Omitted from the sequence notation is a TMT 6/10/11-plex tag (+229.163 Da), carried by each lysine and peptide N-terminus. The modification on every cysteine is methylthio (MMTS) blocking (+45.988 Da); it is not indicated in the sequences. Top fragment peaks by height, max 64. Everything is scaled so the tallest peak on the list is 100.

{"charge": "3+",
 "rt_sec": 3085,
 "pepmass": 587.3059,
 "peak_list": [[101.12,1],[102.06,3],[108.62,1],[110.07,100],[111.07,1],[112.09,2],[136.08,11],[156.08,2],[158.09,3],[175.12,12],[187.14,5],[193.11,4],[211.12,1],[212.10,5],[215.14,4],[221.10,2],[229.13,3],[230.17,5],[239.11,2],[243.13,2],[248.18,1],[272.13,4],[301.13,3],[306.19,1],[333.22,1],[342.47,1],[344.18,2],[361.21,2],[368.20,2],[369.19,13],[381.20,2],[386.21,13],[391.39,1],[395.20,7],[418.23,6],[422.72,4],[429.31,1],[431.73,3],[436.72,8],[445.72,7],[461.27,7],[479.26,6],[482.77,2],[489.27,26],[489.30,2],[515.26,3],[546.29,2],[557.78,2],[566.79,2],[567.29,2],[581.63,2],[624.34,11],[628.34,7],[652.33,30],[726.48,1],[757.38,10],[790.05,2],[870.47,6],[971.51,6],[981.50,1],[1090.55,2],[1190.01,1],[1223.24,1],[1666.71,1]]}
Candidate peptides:
- MGAYHTIELEPNR	0.99
Molecular formula: C74[13C]4H123N20[15N]O23S
Theoretical neutral mass: 1758.8926 Da
Precursor mass error: +1.9 ppm
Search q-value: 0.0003
Precursor neutral mass: 1758.896 Da
Stretches of unproven order: P11-N12
Marked peaks: immonium E = 102.06; immonium H = 110.07; immonium R-NH3 = 112.09; immonium Y = 136.08; y(1)-NH3 = 158.09; y(1) = 175.12; int TI-CO = 187.14; int HT-CO = 211.12; int PN = 212.10; int TI = 215.14; int HT-H2O = 221.10; whole tag = 230.17; int HT = 239.11; int IE = 243.13; y(2)-NH3 = 272.13; int YH = 301.13; a(1) = 333.22; int TIE = 344.18; b(1) = 361.21; y(3)-H2O = 368.20; y(3)-NH3 = 369.19; y(3) = 386.21; b(5)++ = 395.20; b(2) = 418.23; b(6)-H2O++ = 436.72; b(6)++ = 445.72; a(3) = 461.27; b(3) = 489.27; y(4) = 515.26; b(8)-H2O++ = 557.78; b(8)++ = 566.79; b(8)++ 13C = 567.29; prec-NH3+++ = 581.63; a(4) = 624.34; y(5) = 628.34; b(4) = 652.33; y(6) = 757.38; y(7) = 870.47; y(8) = 971.51

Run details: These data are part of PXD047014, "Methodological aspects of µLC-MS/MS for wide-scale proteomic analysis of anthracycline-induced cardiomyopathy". This sample is of Oryctolagus cuniculus origin. The sample: strain: New Zealand White; material: left ventricular myocardium; tmt channels: daunorubicin-treated and saline control, 3 animals each. The digesting enzyme was trypsin. The peptide ions were fragmented by HCD; the mass spectrometer was Q Exactive.